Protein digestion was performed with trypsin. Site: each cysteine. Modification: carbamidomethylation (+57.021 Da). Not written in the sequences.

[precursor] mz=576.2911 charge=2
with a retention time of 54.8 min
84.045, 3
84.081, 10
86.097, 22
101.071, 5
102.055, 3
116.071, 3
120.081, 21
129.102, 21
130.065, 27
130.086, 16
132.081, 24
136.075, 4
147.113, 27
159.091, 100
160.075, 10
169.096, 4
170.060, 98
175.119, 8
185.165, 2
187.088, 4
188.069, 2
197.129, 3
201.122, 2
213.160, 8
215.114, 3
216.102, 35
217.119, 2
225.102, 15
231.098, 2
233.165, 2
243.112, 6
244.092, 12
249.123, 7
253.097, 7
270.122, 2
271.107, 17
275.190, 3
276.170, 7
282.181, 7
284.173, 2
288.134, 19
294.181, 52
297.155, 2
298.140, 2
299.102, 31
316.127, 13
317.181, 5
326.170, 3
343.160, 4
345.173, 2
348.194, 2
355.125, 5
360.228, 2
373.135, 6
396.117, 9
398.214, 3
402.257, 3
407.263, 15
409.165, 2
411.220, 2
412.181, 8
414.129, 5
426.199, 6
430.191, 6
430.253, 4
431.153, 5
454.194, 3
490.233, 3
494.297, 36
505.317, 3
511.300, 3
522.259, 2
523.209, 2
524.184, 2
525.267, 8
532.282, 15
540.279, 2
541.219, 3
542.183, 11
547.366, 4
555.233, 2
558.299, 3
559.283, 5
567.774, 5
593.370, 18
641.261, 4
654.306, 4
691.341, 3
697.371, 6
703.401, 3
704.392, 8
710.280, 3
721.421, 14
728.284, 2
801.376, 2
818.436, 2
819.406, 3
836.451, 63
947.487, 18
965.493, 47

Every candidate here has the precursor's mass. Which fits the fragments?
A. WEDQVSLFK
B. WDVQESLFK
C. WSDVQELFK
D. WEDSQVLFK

A

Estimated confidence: 99%
Interpreted peaks:
immonium E-18	84.05
immonium K-17	84.08
immonium L/I	86.10
immonium Q	101.07
immonium E	102.06
immonium F	120.08
y1-18	129.10
y1-17	130.09
y1	147.11
immonium W	159.09
int(SL)	201.12
int(DQ)	244.09
y2-18	276.17
a2	288.13
y2	294.18
b2	316.13
int(DQV)	343.16
int(SLF)	348.19
int(EDQ-18)	355.13
int(EDQ)	373.14
y3	407.26
int(DQVS)	430.19
b3	431.15
y4	494.30
b4-17	542.18
precursor-17^2+	567.77
y5	593.37
b5-17	641.26
y6-17	704.39
y6	721.42
b6-17	728.28
y7-18	818.44
y7	836.45
y8-18	947.49
y8	965.49